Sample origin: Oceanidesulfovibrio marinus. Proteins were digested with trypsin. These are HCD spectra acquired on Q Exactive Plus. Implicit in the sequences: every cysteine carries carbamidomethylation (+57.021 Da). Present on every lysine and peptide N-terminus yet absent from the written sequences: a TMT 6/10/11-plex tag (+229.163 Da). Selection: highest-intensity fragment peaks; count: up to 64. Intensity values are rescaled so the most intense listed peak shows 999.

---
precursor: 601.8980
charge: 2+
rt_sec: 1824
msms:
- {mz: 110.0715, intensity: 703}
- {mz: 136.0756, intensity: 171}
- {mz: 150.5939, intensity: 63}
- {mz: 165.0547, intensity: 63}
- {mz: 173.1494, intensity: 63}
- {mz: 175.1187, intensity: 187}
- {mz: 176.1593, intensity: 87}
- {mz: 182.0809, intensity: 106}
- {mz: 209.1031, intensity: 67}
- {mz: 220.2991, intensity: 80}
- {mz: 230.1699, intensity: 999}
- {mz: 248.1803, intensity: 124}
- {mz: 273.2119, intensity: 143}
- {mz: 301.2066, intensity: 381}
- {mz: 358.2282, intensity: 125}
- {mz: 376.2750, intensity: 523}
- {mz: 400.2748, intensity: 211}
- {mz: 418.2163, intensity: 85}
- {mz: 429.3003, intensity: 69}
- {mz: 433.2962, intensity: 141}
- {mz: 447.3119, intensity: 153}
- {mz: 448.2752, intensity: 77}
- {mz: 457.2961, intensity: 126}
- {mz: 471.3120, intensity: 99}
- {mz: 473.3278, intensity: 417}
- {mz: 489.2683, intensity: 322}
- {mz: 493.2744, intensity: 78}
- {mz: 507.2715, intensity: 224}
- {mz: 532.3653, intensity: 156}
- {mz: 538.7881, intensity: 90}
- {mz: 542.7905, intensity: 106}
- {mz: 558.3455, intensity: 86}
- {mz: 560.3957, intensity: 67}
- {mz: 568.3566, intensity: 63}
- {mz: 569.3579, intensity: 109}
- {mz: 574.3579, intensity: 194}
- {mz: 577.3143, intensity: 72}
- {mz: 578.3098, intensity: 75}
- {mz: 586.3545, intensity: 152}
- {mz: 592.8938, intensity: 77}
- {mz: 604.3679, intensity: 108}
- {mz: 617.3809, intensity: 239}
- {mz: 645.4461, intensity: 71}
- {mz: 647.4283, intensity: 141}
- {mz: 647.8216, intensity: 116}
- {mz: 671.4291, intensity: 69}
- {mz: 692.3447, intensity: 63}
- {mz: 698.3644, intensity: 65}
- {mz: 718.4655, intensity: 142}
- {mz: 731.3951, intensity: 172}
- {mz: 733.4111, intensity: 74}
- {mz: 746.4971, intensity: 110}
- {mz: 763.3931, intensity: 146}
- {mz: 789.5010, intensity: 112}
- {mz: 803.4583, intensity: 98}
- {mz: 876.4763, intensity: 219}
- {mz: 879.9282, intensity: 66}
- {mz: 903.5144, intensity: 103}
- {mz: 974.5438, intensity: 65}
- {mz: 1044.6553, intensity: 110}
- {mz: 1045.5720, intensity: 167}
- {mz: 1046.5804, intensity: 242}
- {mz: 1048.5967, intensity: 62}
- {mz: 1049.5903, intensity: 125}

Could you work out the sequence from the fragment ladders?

Charge 2+ and m/z 601.8980 put the neutral mass of the precursor at 1201.781 Da.

With water plus a proton (19.018) as the starting point, the y ladder from the C-terminus reads:
y1 376.2750: +357.2572 = K(+229.16)
y? 532.3653: +156.0903 = a gap that fits R, or G + V (order open)
y? 645.4461: +113.0808 = L/I
y? 746.4971: +101.0510 = T
Going from the last y ion to the whole peptide (MH+): 456.29 = a gap that fits A + R, or L/I + N, or Q + V, after taking off the terminal +229.16 (order open)

Beginning at a proton (1.007), read the b ions from the N-terminus:
b1 301.2066: +300.1993 = A with the terminal +229.16
b2 358.2282: +57.0216 = G
b3 457.2961: +99.0679 = V
b4 558.3455: +101.0494 = T
b5 671.4291: +113.0836 = L/I
Between the last b ion and the whole peptide (MH+ - H2O): 513.35 = a gap that fits K(+229.16) + R (order open)

Reading, N- to C-terminus: AGVTL<156.0903>K (unresolved stretches are given as masses). Each L may be isoleucine.

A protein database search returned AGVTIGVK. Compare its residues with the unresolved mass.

156.0903 Da is GV, whose residues add up to 156.090.
Total: 1201.780 Da calculated, 1201.781 Da from the precursor.

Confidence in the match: 99%
Assignments:
230.1699 → whole tag
376.2750 → y1+
301.2066 → b1+
532.3653 → y3+
273.2119 → a1+
457.2961 → b3+
358.2282 → b2+
746.4971 → y5+
558.3455 → b4+
592.8938 → precursor-H2O++
645.4461 → y4+
671.4291 → b5+
429.3003 → a3+
Probable second peptide in the scan: AGLEMPK [z=2] - b3+ 471.3120, y2+ 473.3278, y3+ 604.3679, b5+ 731.3951, y4+ 733.4111, y6+ 903.5144